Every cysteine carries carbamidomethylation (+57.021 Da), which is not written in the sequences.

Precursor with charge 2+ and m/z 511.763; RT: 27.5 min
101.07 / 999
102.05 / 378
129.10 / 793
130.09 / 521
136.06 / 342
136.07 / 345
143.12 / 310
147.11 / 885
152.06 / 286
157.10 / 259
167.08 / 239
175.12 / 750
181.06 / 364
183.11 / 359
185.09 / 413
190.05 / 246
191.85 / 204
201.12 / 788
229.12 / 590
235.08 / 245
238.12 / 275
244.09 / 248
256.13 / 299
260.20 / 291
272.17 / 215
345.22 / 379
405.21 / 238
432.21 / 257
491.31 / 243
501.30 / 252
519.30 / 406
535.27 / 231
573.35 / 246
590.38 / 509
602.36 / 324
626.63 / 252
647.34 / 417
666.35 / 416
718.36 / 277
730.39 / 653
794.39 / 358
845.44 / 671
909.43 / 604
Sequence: LDQTM[Oxidation]SALK
Probability correct: 99%
PTMs: oxidation on M5; Formula: C42H75N11O16S; Backbone bonds with an ion: 5 of 8; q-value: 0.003; Organism: Homo sapiens
Labelled peaks:
ion	m/z
immonium Q	101.07
y1-H2O+	129.10
y1-NH3+	130.09
y1+	147.11
a2+	201.12
b2+	229.12
y2+	260.20
y5-CH4SO+	501.30
y6+	666.35
y7+	794.39
y8-CH4SO+	845.44
y8+	909.43

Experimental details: In terms of species, the sample is from Homo sapiens. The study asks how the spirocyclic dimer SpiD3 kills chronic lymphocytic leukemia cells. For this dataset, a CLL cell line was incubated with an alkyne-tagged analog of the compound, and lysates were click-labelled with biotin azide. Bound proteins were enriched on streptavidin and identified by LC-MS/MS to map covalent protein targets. Conditions of this sample: strain: OSU-CLL; material: cells; treatment: alkyne-tagged analog 19; time: 2 h; extract: click-chemistry biotin azide streptavidin pull-down, tryptic digest. Enzyme: trypsin. The measurements used Orbitrap Fusion Lumos as the mass spectrometer and HCD for fragmentation.